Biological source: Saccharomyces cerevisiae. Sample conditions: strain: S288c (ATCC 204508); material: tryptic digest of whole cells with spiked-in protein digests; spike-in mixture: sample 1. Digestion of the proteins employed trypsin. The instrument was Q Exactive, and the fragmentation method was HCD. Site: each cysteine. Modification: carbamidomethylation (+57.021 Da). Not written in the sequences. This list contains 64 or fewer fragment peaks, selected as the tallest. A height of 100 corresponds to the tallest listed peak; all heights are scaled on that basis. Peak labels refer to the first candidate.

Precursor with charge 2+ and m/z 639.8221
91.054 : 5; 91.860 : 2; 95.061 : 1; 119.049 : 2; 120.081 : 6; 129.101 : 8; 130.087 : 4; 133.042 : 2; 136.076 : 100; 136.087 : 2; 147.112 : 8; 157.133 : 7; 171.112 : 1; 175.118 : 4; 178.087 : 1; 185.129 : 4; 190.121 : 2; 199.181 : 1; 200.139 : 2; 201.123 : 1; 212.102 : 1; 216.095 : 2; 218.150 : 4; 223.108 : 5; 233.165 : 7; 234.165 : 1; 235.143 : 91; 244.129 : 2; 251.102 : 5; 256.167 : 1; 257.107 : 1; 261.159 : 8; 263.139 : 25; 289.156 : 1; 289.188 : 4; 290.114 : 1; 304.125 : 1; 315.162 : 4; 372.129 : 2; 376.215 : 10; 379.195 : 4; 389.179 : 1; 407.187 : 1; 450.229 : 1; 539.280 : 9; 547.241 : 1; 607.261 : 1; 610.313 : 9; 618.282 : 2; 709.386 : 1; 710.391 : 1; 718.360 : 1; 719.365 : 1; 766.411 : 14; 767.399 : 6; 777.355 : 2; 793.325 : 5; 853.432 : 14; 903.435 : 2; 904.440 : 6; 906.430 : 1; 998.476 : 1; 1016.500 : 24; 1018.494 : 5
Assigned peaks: 147.112 y1 +K, 218.150 y2 +A, 289.188 y3 +A, 376.215 y4 +S, 539.280 y5 +Y, 610.313 y6 +A, 709.386 y7 +V, 766.411 y8 +G, 853.432 y9 +S, 1016.500 y10 +Y, 263.139 b2 +YV, 903.435 b8, 129.101 y1-H2O, 130.087 y1-NH3, 200.139 y2-H2O, 201.123 y2-NH3, 998.476 y10-H2O, 235.143 a2, 171.112 int. VA, 223.108 int. YS-CO, 244.129 int. SGV, 251.102 int. YS, 315.162 int. SGVA, 136.076 Y immonium
Top hit: YVYSGVAYSAAK - 0.99
Calculated monoisotopic mass: 1277.6292 Da
Matched intensity: 77%
Bond coverage: 10 of 11
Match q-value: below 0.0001
Taxon: Saccharomyces cerevisiae
Measured neutral mass: 1277.630 Da